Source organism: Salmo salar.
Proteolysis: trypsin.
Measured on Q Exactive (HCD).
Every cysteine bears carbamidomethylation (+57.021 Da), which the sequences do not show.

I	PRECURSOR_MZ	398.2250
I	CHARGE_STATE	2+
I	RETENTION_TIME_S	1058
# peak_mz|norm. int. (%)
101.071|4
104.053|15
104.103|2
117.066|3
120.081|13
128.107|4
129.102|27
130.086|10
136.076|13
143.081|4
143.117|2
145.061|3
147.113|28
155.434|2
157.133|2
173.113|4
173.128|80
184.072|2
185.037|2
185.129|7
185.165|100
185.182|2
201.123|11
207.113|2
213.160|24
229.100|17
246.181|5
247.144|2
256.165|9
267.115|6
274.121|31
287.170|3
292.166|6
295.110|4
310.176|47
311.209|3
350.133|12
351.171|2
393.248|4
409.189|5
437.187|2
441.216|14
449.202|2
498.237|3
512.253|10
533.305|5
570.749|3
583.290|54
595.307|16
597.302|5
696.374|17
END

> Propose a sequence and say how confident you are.
VLAAMYK [99%]

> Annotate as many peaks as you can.
a2 (185.165), y5 (583.290), y2 (310.176), AAM internal (274.121), y1 (147.113), y1-H2O (129.102), b2 (213.160), y6 (696.374), immonium M (104.053), y3 (441.216), immonium Y (136.076), y4 (512.253), y1-NH3 (130.086), LAA internal (256.165), LA internal (185.129), MY-CO internal (267.115), y2-H2O (292.166), AA internal (143.081), MY internal (295.110), LA-CO internal (157.133), AAMY internal (437.187)

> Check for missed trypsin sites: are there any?
No missed cleavages.